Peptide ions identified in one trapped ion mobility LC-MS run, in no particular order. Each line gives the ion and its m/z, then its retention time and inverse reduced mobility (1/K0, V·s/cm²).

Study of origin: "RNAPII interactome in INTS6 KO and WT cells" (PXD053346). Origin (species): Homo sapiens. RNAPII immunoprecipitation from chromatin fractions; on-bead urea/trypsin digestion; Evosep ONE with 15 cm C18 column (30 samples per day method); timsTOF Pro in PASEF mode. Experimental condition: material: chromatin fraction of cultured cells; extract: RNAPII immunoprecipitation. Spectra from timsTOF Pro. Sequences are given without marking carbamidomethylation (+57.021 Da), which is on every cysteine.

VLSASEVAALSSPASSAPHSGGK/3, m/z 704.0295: 22.6 min, 1/K0 0.969
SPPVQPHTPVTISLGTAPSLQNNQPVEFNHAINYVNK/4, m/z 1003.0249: 31.0 min, 1/K0 0.964
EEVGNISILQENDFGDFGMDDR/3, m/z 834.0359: 39.0 min, 1/K0 0.942
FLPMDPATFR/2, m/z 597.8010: 31.7 min, 1/K0 0.901
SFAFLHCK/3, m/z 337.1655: 20.4 min, 1/K0 0.699
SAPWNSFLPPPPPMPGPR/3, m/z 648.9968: 39.8 min, 1/K0 0.798
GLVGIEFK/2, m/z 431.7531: 27.2 min, 1/K0 0.768
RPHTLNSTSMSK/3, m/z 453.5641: 6.0 min, 1/K0 0.727
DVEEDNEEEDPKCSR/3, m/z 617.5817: 7.9 min, 1/K0 0.861
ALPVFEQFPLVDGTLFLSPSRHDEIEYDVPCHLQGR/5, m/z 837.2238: 42.6 min, 1/K0 1.003
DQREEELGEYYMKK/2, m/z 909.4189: 17.9 min, 1/K0 1.079
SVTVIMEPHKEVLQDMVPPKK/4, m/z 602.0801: 23.0 min, 1/K0 0.852
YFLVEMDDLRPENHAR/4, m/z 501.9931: 27.8 min, 1/K0 0.794
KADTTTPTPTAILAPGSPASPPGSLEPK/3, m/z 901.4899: 27.1 min, 1/K0 0.973
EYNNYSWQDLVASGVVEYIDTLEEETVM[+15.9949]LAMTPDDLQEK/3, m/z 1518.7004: 43.1 min, 1/K0 1.252
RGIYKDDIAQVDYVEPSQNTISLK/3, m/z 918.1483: 25.1 min, 1/K0 0.970
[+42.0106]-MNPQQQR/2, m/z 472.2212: 11.2 min, 1/K0 0.798
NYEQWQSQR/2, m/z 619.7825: 13.9 min, 1/K0 0.893
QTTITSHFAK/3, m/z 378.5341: 12.0 min, 1/K0 0.705
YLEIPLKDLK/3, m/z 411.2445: 27.9 min, 1/K0 0.784
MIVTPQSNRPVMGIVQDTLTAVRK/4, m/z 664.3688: 32.9 min, 1/K0 0.925
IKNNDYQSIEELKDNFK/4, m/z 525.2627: 23.6 min, 1/K0 0.828
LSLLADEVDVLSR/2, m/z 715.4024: 37.1 min, 1/K0 0.997
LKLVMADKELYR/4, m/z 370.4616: 20.8 min, 1/K0 0.706
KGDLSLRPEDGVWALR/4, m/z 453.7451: 26.4 min, 1/K0 0.776
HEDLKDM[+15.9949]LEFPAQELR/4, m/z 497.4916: 26.1 min, 1/K0 0.808
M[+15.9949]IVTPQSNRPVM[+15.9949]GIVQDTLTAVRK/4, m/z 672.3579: 27.6 min, 1/K0 0.937
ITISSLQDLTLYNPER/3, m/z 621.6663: 37.7 min, 1/K0 0.860
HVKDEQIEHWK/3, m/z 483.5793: 9.4 min, 1/K0 0.765
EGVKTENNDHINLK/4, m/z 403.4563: 10.1 min, 1/K0 0.750
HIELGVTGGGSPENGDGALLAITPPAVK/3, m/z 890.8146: 33.0 min, 1/K0 0.964
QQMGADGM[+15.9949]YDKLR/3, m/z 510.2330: 13.2 min, 1/K0 0.787
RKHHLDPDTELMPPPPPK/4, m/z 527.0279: 14.4 min, 1/K0 0.863
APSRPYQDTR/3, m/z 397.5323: 6.4 min, 1/K0 0.708
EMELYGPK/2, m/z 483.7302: 17.9 min, 1/K0 0.819
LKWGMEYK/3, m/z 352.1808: 18.9 min, 1/K0 0.685
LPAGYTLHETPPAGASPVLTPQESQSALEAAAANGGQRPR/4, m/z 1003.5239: 28.4 min, 1/K0 1.096
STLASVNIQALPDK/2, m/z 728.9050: 26.5 min, 1/K0 0.984
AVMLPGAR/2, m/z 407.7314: 17.5 min, 1/K0 0.740
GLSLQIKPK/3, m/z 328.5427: 17.5 min, 1/K0 0.706
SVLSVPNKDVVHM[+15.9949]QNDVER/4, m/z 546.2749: 16.6 min, 1/K0 0.887
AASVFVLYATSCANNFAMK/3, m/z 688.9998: 39.2 min, 1/K0 0.918
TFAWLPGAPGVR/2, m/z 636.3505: 33.8 min, 1/K0 0.907
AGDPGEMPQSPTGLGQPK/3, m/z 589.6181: 18.7 min, 1/K0 0.836
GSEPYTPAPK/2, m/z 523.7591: 10.7 min, 1/K0 0.818
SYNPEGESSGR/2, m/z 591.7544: 8.0 min, 1/K0 0.847
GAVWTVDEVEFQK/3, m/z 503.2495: 30.2 min, 1/K0 0.755
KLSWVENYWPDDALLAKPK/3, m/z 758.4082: 32.8 min, 1/K0 0.988
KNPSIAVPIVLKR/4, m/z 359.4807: 22.1 min, 1/K0 0.731
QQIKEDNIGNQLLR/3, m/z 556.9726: 19.9 min, 1/K0 0.820
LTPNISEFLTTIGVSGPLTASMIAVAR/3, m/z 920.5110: 42.9 min, 1/K0 1.170
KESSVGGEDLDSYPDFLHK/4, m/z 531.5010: 24.4 min, 1/K0 0.783
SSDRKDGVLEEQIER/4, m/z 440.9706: 13.9 min, 1/K0 0.766
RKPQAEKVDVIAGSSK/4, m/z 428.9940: 8.1 min, 1/K0 0.764
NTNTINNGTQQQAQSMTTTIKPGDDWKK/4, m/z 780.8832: 18.3 min, 1/K0 0.956
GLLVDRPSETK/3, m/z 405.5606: 13.7 min, 1/K0 0.734
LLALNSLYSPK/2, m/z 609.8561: 30.7 min, 1/K0 0.946